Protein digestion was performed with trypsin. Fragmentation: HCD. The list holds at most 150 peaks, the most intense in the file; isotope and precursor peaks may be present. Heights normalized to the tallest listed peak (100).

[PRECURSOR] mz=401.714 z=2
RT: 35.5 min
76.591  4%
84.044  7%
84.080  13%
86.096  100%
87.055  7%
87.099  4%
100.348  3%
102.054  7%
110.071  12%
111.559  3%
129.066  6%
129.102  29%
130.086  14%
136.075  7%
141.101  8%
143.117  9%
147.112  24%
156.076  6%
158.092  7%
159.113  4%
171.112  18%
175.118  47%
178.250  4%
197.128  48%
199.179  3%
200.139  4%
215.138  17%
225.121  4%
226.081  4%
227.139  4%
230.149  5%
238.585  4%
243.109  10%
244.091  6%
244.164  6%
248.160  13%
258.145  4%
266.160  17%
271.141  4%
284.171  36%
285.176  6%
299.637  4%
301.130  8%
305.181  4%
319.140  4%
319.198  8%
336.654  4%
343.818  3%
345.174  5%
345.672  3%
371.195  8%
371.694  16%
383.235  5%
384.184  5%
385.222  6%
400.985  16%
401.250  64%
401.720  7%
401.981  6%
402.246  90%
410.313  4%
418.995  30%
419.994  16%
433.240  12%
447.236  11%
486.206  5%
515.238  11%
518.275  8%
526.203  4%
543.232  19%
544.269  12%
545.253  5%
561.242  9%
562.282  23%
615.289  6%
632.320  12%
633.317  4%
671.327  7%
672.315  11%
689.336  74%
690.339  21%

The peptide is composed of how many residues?
Residues: 7.

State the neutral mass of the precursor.
801.413 Da, i.e. (m/z − 1.00728) × 2.

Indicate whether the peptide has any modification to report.
No.

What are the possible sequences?
IGNAYHK - 0.99

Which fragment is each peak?
147.11 → y1
284.17 → y2
447.24 → y3
518.28 → y4
632.32 → y5
689.34 → y6
345.17 → y6^2
171.11 → b2
129.10 → y1-H2O
130.09 → y1-NH3
266.16 → y2-H2O
615.29 → y5-NH3
672.32 → y6-NH3
336.65 → y6-NH3^2
143.12 → a2
243.11 → int. GNA
301.13 → int. YH
486.21 → int. NAYH
84.08 → Imm-K-NH3
86.10 → Imm-L/I
87.06 → Imm-N
110.07 → Imm-H
136.08 → Imm-Y
87.10 → Imm-L/I isotope
285.18 → y2 isotope
345.67 → y6^2 isotope
633.32 → y5 isotope
690.34 → y6 isotope

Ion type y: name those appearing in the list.
y1, y2, y3, y4, y5 and y6.